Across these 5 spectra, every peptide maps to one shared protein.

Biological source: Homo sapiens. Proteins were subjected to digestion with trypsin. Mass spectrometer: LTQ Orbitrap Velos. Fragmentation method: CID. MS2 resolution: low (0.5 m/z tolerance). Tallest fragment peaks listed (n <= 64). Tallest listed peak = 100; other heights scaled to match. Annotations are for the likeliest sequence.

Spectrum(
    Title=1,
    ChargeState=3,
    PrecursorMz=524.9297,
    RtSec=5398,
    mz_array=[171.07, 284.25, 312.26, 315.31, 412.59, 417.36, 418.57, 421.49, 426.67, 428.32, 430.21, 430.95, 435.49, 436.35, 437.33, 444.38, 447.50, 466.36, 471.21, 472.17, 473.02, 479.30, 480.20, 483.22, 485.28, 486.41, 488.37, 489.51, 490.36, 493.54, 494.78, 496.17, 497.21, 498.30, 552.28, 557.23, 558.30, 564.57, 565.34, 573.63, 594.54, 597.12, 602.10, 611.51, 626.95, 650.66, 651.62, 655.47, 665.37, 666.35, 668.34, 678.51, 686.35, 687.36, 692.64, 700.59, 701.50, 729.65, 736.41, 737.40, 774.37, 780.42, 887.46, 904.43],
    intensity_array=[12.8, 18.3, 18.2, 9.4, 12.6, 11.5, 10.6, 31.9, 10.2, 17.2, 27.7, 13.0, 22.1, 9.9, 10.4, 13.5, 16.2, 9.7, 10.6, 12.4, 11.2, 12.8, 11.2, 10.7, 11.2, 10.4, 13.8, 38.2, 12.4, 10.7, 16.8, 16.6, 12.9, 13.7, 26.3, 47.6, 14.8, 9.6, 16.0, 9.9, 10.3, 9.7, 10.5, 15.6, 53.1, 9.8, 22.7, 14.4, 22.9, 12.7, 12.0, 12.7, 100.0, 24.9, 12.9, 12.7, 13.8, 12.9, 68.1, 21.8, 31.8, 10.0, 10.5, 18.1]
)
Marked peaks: 315.31 = y2; 428.32 = y3; 557.23 = y4; 686.35 = y5; 284.25 = b2; 488.37 = b4; 774.37 = b7; 887.46 = b8; 444.38 = b8^2; 668.34 = y5-18; 558.30 = y4 13C; 687.36 = y5 13C
What it could be:
  FK(+8.01)GFNDGLEELC(+57.02)K(+8.01) (confidence 0.99)

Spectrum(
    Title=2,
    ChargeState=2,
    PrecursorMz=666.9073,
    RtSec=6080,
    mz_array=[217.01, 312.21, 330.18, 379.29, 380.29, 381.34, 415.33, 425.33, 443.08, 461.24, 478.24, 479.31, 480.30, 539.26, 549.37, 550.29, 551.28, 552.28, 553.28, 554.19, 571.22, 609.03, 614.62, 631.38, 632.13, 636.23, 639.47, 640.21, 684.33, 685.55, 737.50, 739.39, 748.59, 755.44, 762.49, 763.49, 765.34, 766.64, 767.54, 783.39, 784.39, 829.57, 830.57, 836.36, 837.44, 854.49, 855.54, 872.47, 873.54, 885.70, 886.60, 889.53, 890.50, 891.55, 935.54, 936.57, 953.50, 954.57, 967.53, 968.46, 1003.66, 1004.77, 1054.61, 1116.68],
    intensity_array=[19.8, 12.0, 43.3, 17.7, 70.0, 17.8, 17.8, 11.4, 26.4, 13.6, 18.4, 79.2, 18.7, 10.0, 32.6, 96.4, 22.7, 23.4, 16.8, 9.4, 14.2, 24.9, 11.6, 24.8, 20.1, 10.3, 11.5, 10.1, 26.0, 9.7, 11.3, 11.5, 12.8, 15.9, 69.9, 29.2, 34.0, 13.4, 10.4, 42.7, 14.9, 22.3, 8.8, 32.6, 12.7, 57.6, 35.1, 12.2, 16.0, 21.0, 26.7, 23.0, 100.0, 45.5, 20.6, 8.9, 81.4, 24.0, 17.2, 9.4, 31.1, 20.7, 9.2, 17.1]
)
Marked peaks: 380.29 = y3; 479.31 = y4; 550.29 = y5; 762.49 = y7; 890.50 = y8; 1003.66 = y9; 1116.68 = y10; 217.01 = b2; 330.18 = b3; 443.08 = b4; 571.22 = b5; 684.33 = b6; 783.39 = b7; 854.49 = b8; 953.50 = b9; 1054.61 = b10; 461.24 = y4-18; 631.38 = y6-18; 872.47 = y8-18; 873.54 = y8-17; 312.21 = b3-18; 935.54 = b9-18; 755.44 = a7; 381.34 = y3 13C; 480.30 = y4 13C; 551.28 = y5 13C; 763.49 = y7 13C; 784.39 = b7 13C; 855.54 = b8 13C; 891.55 = y8 13C; 936.57 = b9-18 13C; 954.57 = b9 13C; 1004.77 = y9 13C
What it could be:
  SELIQLVAVTQK(+4.03) (confidence 0.99)

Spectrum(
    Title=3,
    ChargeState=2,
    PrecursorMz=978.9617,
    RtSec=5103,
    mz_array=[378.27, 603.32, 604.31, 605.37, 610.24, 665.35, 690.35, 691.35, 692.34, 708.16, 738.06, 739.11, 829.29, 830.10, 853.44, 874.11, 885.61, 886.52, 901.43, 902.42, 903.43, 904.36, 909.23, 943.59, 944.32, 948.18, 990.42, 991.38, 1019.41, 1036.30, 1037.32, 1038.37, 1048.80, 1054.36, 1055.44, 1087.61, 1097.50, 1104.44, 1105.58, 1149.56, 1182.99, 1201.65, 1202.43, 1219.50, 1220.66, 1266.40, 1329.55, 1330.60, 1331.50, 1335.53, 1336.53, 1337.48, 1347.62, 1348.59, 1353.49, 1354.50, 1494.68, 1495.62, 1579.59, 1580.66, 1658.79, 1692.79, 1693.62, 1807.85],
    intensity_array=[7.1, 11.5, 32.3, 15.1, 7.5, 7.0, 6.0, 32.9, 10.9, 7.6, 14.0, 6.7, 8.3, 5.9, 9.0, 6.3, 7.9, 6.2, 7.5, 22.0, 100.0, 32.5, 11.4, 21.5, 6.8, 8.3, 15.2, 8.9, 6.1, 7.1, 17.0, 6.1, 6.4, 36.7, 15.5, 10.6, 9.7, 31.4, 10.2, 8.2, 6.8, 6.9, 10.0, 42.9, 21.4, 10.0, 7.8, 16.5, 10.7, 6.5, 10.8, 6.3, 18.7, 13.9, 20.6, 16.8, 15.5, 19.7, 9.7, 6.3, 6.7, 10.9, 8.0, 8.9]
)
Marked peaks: 378.27 = y3; 604.31 = y5; 691.35 = y6; 903.43 = y8; 990.42 = y9; 1104.44 = y10; 1219.50 = y11; 1347.62 = y12; 1494.68 = y13; 829.29 = y14^2; 943.59 = y16^2; 610.24 = b5; 853.44 = b7; 1054.36 = b9; 1266.40 = b11; 1353.49 = b12; 1579.59 = b14; 1692.79 = b15; 1201.65 = y11-18; 1202.43 = y11-17; 1329.55 = y12-18; 1330.60 = y12-17; 665.35 = y12-18^2; 1036.30 = b9-18; 1037.32 = b9-17; 1335.53 = b12-18; 1336.53 = b12-17; 605.37 = y5 13C; 692.34 = y6 13C; 904.36 = y8 13C; 991.38 = y9 13C; 1038.37 = b9-17 13C; 1055.44 = b9 13C; 1105.58 = y10 13C; 1220.66 = y11 13C; 1331.50 = y12-17 13C; 1337.48 = b12-17 13C; 1348.59 = y12 13C; 1354.50 = b12 13C; 1580.66 = b14 13C; 1693.62 = b15 13C
What it could be:
  AVEYFQDNSPDSPELNK(+4.03) (confidence 0.99)

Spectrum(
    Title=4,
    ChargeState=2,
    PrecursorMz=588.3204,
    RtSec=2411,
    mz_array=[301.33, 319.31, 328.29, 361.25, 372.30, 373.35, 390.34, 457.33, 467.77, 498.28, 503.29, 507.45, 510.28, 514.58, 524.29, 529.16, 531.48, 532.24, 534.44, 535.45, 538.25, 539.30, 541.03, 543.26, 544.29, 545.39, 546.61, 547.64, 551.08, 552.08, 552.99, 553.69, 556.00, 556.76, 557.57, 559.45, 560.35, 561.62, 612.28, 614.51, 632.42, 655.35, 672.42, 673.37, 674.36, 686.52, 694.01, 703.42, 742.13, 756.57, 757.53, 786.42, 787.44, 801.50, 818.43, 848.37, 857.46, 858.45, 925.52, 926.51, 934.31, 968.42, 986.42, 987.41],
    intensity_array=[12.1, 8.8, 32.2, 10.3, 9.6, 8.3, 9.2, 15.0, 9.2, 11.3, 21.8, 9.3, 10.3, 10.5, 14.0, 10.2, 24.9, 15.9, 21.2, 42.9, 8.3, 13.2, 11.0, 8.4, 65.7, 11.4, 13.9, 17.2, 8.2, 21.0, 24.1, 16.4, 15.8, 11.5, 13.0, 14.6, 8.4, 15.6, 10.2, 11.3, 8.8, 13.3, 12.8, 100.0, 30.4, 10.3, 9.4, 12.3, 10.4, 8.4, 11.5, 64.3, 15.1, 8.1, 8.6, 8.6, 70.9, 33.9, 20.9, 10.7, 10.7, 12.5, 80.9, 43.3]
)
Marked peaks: 328.29 = y2; 457.33 = y3; 544.29 = y4; 673.37 = y5; 786.42 = y6; 857.46 = y7; 986.42 = y8; 319.31 = b3; 390.34 = b4; 503.29 = b5; 632.42 = b6; 848.37 = b8; 655.35 = y5-18; 372.30 = b4-18; 545.39 = y4 13C; 674.36 = y5 13C; 787.44 = y6 13C; 858.45 = y7 13C; 987.41 = y8 13C
What it could be:
  GK(+4.03)EALESEFR(+6.02) (confidence 0.99)

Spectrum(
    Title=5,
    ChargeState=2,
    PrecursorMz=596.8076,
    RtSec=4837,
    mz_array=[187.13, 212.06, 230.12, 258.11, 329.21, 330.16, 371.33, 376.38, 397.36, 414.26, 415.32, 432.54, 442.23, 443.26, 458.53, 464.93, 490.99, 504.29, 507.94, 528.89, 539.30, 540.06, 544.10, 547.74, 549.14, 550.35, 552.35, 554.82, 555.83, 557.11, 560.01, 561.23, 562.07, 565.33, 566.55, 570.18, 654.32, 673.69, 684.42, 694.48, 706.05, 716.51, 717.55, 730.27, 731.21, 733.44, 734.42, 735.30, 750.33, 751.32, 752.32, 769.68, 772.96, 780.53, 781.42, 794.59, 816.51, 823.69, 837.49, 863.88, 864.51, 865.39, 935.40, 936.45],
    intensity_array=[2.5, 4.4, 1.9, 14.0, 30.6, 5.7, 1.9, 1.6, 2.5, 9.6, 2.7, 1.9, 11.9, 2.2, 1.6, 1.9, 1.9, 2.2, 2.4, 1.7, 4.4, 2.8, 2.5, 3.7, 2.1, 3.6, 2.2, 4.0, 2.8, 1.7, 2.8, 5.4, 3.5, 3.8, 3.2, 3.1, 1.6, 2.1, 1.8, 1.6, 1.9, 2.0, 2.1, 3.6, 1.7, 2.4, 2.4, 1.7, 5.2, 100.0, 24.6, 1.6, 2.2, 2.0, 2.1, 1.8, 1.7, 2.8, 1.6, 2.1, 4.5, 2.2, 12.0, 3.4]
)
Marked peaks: 751.32 = y6; 864.51 = y7; 935.40 = y8; 258.11 = b2; 329.21 = b3; 442.23 = b4; 733.44 = y6-18; 734.42 = y6-17; 414.26 = a4; 443.26 = b4 13C; 752.32 = y6 13C; 865.39 = y7 13C; 936.45 = y8 13C
What it could be:
  AWAIPDTEQR(+6.02) (confidence 0.99)

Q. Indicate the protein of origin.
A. Exocyst complex component 7 (EXOC7, Q9UPT5).

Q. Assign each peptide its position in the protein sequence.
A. AVEYFQDNSPDSPELNK (122-138), GKEALESEFR (146-155), SELIQLVAVTQK (591-602), FKGFNDGLEELCK (656-668), AWAIPDTEQR (672-681).

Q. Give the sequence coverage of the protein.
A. 62 out of 735 residues (8%).